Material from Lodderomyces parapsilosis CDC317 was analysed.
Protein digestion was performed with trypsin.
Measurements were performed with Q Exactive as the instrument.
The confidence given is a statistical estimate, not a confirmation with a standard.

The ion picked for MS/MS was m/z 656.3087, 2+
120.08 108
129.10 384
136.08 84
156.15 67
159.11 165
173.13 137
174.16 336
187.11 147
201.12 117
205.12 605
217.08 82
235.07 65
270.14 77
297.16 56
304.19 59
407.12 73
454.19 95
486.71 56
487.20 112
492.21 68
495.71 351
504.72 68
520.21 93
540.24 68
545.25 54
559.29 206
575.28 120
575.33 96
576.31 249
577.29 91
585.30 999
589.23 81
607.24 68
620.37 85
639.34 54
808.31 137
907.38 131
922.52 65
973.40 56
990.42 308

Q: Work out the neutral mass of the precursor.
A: That works out to 1310.603 Da: (m/z − 1.00728) × 2.

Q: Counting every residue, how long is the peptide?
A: 13 amino acid residues.

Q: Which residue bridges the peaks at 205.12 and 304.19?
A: Observed difference: 99.07. Matching residue: valine (V). Residue mass: 99.07.

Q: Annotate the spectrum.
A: y2-H2O (187.11), y2 (205.12), b2 (235.07), y3 (304.19), b4 (407.12), a5 (492.21), b5 (520.21), b6-H2O (589.23), b6 (607.24), b8 (808.31), b9 (907.38), b10-H2O (990.42)

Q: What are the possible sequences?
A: M[Oxidation]SGDLSSNVTVSV
Estimated confidence: very strong

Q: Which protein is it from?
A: Keratin, type II cytoskeletal 2 epidermal (KRT2, P35908, Homo sapiens), residues 491 to 503.

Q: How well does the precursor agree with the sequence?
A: The theoretical value, m/z 656.3085, yields a relative error of +0.3 ppm.

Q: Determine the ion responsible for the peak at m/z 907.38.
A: It is b9 at m/z 907.38: the first 9 residues (MSGDLSSNV), charge 1+.

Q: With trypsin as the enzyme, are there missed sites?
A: Count: 0.